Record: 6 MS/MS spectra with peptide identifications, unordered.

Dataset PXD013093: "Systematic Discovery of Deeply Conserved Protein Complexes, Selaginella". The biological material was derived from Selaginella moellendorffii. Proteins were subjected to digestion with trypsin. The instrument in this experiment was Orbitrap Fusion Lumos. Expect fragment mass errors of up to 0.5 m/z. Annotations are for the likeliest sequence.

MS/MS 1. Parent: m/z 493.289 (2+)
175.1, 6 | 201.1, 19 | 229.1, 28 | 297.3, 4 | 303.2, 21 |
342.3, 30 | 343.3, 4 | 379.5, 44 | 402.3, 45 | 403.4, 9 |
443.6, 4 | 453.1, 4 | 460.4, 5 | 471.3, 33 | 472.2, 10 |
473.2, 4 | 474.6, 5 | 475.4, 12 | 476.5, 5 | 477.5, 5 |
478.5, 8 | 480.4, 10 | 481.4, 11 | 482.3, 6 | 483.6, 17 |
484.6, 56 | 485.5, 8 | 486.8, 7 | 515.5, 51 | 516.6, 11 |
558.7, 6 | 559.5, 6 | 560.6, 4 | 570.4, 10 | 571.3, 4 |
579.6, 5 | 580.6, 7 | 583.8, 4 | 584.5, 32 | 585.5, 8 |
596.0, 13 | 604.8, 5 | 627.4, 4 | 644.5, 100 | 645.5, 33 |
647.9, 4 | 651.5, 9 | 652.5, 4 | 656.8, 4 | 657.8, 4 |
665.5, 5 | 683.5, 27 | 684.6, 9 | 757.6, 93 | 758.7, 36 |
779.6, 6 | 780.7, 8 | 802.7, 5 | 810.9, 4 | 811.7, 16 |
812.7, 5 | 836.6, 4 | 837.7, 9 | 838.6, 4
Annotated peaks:
175.1,y1
201.1,a2
229.1,b2
303.2,y2
342.3,b3
379.5,y6++
402.3,y3
403.4,y3 isotope
471.3,b4
472.2,b4 isotope
484.6,prec-H2O++
515.5,y4
516.6,y4 isotope
584.5,b5
585.5,b5 isotope
627.4,y5-NH3
644.5,y5
645.5,y5 isotope
665.5,b6-H2O
683.5,b6
684.6,b6 isotope
757.6,y6
758.7,y6 isotope
811.7,b7
812.7,b7 isotope
Likeliest peptide: DLLELVQR, probability 0.99
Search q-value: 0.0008
Observed mass: 984.563 Da

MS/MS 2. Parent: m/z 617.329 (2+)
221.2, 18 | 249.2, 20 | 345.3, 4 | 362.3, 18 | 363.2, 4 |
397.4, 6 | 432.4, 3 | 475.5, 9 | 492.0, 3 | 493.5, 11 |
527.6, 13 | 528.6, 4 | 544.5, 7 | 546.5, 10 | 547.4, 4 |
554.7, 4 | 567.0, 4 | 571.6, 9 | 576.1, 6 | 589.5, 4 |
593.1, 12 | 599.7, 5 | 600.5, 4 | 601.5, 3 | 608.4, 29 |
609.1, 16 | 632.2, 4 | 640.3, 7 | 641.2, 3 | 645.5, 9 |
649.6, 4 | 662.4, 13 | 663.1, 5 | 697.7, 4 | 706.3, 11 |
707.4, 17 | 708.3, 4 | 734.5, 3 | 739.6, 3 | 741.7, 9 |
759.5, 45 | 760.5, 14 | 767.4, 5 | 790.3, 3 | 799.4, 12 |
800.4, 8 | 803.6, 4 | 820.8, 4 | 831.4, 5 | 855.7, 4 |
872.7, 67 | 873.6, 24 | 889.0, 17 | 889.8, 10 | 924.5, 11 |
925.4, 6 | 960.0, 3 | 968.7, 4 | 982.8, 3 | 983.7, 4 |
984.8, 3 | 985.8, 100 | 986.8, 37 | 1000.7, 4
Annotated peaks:
221.2,a2
249.2,b2
362.3,b3
363.2,b3 isotope
397.4,y3
475.5,b4
493.5,y8++
544.5,y4
567.0,y9++
571.6,b5-H2O
589.5,b5
608.4,prec-H2O++
645.5,y5
759.5,y6
760.5,y6 isotope
872.7,y7
873.6,y7 isotope
968.7,y8-NH3
982.8,b8-H2O
983.7,b8-NH3
985.8,y8
986.8,y8 isotope
1000.7,b8
Likeliest peptide: TFILNTFYSK, probability 0.99
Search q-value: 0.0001
Observed mass: 1232.643 Da

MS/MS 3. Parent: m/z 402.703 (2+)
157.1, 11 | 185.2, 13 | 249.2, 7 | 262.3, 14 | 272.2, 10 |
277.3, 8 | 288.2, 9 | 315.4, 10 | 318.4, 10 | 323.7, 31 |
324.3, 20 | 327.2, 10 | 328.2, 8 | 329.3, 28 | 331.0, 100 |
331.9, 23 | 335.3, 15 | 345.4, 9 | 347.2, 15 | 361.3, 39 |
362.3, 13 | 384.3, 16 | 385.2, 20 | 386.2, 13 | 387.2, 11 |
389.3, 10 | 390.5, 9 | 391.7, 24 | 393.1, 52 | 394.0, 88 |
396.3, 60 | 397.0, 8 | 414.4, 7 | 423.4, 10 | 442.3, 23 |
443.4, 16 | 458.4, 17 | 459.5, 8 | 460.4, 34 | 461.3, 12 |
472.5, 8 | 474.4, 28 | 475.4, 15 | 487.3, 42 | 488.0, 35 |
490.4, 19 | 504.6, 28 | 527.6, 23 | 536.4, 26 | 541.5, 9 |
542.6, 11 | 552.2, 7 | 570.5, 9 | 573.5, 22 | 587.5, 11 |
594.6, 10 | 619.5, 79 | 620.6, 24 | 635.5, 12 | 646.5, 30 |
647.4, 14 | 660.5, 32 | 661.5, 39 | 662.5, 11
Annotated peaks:
323.7,y5++
327.2,b3-H2O
345.4,b3
347.2,y3
394.0,prec-H2O++
458.4,b4
460.4,y4
461.3,y4 isotope
573.5,b5
646.5,y5
647.4,y5 isotope
Likeliest peptide: ASWLDGR, probability 0.90
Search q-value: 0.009
Observed mass: 803.391 Da

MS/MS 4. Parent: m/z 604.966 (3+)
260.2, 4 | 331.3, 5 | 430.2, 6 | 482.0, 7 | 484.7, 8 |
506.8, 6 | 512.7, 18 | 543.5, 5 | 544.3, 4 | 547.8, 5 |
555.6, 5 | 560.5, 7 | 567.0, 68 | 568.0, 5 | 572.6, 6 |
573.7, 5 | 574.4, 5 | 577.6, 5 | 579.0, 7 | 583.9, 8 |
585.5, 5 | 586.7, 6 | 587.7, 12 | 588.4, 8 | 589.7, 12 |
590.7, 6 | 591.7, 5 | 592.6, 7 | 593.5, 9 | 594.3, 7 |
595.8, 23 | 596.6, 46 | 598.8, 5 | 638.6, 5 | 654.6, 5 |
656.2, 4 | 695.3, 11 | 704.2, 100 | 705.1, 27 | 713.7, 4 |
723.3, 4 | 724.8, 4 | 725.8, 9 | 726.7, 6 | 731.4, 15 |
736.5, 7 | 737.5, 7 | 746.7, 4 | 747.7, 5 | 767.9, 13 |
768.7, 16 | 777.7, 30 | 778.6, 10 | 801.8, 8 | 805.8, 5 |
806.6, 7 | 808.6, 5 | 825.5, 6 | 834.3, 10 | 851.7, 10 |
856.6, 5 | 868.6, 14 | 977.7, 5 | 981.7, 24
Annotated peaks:
260.2,y2
482.0,b8++
567.0,y14+++
589.7,y5
695.3,y12-H2O++
704.2,y12++
767.9,y13++
777.7,b13++
825.5,b7
834.3,b14++
851.7,y7
Likeliest peptide: DYKPTGYHFDTVELK, probability 0.90
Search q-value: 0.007
Observed mass: 1811.876 Da

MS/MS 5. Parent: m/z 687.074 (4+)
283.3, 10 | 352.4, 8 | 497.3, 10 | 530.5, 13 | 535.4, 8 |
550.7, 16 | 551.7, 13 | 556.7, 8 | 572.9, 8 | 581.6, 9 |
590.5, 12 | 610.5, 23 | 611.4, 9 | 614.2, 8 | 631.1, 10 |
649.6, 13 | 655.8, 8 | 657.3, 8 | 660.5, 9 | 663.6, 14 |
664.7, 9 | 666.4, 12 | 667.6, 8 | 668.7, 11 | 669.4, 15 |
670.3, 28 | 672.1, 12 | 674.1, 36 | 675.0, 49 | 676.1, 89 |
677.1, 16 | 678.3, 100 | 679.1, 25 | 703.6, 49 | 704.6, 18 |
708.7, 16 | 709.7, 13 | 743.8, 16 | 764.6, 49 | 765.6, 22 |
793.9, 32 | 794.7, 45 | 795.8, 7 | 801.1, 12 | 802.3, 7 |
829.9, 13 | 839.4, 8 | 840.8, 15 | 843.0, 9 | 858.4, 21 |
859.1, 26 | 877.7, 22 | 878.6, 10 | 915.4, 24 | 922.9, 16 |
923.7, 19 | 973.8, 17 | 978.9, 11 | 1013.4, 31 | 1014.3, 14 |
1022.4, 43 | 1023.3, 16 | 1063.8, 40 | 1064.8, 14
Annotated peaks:
352.4,b8++
649.6,y19+++
670.3,y14++
703.6,b8
801.1,y16++
858.4,y17++
922.9,y18++
1022.4,y20++
Likeliest peptide: AHGPAVGLPTEDDM[Oxidation]GNSEVGHNALGAGR, probability 0.90
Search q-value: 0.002
Observed mass: 2744.267 Da

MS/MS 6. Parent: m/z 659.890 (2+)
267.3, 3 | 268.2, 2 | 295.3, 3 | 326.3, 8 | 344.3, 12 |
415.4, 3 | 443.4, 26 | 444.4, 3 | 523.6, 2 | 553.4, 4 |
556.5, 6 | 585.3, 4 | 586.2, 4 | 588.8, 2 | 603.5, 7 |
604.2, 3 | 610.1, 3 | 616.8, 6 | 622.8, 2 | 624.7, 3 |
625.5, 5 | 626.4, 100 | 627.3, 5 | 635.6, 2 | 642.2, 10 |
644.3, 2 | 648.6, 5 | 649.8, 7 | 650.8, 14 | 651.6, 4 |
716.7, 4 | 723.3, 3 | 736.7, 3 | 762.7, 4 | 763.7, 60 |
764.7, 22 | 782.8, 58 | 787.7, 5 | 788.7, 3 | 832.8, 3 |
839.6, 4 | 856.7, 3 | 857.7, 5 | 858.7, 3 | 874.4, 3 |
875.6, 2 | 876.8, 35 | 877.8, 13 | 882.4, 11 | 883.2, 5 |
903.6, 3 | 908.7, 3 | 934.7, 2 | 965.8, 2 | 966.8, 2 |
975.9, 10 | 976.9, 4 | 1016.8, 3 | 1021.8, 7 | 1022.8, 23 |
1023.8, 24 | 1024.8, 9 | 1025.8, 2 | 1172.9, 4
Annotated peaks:
326.3,b3-H2O
344.3,b3
415.4,a4
443.4,b4
444.4,b4 isotope
556.5,b5
603.5,y11++
635.6,b6-H2O
648.6,y6-H2O
650.8,prec-H2O++
763.7,y7
764.7,y7 isotope
876.8,y8
877.8,y8 isotope
903.6,b8
975.9,y9
976.9,y9 isotope
1016.8,b9
1172.9,b11
Likeliest peptide: [Acetyl]-ATEVLPLHLGVK, probability 0.99
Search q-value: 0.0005
Observed mass: 1317.765 Da